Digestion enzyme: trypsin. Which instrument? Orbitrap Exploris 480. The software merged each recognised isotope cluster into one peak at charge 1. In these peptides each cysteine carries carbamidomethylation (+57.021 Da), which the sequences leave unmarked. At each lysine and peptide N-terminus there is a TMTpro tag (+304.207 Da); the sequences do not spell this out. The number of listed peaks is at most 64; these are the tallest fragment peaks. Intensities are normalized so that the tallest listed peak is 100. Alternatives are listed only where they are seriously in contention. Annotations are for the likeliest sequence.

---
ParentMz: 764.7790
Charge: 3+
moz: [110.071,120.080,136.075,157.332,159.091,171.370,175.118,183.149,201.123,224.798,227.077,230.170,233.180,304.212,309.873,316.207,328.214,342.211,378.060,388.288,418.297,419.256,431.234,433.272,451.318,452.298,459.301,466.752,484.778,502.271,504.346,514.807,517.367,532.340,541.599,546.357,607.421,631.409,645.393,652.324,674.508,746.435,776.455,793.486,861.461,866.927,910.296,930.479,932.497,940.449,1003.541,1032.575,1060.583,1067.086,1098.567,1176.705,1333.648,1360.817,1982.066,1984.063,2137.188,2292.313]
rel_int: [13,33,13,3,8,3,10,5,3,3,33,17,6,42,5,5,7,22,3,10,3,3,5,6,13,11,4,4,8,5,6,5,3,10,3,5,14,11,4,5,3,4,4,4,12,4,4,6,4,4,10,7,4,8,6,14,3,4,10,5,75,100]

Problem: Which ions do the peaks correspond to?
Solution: 175.118 = y1 | 607.421 = y2 | 304.212 = y2++ | 793.486 = y4 | 1176.705 = y8 | 645.393 = y9++ | 1360.817 = y10 | 419.256 = b2 | 532.340 = b3 | 631.409 = b4 | 746.435 = b5 | 861.461 = b6 | 932.497 = b7 | 1003.541 = b8 | 776.455 = y4-NH3 | 504.346 = a3 | 2292.313 = precursor

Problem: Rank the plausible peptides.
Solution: GGIVDDAALAQALADKR
Confidence in the match: near certain

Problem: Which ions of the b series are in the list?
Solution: b2, b3, b4, b5, b6, b7 and b8.

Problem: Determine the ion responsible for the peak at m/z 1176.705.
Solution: The ion y8 accounts for m/z 1176.705: the last 8 residues (AQALADKR), charge 1+.

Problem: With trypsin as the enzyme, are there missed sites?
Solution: 1 skipped, after K16.

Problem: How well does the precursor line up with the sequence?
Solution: That is an error of +2.5 ppm, since the calculated m/z is 764.7771.